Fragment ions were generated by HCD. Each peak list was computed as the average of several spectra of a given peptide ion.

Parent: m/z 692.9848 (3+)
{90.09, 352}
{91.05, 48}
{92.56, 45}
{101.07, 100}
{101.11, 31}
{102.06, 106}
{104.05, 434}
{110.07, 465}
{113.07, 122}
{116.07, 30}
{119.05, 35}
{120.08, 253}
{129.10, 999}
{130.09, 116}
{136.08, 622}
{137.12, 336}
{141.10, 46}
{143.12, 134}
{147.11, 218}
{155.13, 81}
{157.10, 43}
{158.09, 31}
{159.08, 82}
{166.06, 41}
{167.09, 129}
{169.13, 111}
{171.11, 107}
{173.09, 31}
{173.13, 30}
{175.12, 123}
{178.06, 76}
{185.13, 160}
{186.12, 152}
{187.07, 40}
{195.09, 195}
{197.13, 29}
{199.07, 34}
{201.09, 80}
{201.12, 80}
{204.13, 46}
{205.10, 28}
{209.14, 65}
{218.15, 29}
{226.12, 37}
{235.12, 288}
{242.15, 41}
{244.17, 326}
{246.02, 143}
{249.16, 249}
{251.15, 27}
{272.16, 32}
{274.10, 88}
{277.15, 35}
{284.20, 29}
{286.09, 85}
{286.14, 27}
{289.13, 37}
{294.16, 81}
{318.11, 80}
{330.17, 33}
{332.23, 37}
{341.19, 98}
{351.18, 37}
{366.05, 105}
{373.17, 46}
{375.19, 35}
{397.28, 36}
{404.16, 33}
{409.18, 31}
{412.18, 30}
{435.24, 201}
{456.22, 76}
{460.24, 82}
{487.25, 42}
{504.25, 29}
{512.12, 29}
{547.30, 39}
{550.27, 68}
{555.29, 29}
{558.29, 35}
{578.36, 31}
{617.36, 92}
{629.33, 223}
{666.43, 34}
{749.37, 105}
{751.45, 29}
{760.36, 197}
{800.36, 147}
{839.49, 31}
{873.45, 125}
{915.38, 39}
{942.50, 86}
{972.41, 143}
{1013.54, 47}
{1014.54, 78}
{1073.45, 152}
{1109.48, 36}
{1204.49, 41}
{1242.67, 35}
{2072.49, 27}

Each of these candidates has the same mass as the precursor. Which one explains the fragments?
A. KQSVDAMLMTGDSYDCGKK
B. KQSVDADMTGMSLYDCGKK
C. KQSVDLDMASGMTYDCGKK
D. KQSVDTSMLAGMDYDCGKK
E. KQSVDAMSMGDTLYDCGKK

Candidate A. How many b and y ions does each candidate match? 13 for A, 6 for B, 5 for C, 6 for D and 7 for E.

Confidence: 0.99
Assigned peaks:
101.07 immonium Q
101.11 a1
104.05 immonium M
120.08 b2-18^2
129.10 y1-18
130.09 y1-17
136.08 immonium Y
147.11 y1
274.10 int TGD
286.14 int VDA
289.13 int CGK
318.11 int DAM
332.23 y3
373.17 int SVDA
404.16 int DCGK
435.24 y4
550.27 y5
558.29 b5
629.33 b6
760.36 b7
800.36 y7
873.45 b8
915.38 y8
972.41 y9
1073.45 y10
1204.49 y11